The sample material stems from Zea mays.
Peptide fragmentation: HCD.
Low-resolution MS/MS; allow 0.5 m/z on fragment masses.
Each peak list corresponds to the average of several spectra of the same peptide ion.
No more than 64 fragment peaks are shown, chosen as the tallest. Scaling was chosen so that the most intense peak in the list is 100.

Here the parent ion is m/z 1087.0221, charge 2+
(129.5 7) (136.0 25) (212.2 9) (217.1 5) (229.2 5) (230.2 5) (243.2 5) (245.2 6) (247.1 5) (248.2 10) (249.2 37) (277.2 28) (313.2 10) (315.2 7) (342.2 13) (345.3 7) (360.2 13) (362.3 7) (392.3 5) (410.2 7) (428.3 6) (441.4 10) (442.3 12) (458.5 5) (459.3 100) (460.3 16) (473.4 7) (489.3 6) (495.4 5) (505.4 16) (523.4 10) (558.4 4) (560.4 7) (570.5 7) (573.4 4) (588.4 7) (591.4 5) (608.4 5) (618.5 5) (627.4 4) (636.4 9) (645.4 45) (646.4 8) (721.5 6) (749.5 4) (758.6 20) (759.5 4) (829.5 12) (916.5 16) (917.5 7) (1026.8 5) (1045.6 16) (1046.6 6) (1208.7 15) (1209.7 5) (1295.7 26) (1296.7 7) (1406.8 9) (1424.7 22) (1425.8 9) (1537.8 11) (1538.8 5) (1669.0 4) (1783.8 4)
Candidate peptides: {"YLLDMLESYESAIGEPNTK": "99%"}
Theoretical neutral mass: 2172.0297 Da
Bond coverage: 15 of 18
Interpreted peaks: 459.3 y4; 645.4 y6; 249.2 a2; 277.2 b2; 1295.7 y12; 1424.7 y13; 758.6 y7; 1045.6 y10; 460.3 y4 isotope; 916.5 y9; 505.4 b4; 1208.7 y11; 442.3 y4-NH3; 829.5 y8; 1537.8 y14; 441.4 y4-H2O; 523.4 y10^2; 248.2 y2; 1425.8 y13 isotope; 636.4 b5; 1406.8 y13-H2O; 646.4 y6 isotope; 570.5 y5-H2O; 588.4 y5; 362.3 y3; 1296.7 y12 isotope; 917.5 y9 isotope; 345.3 y3-NH3; 1046.6 y10 isotope; 721.5 a6; 230.2 y2-H2O; 1538.8 y14 isotope; 618.5 b5-H2O; 1209.7 y11 isotope; 608.4 a5; 759.5 y7 isotope; 1669.0 y15; 627.4 y6-H2O; 749.5 b6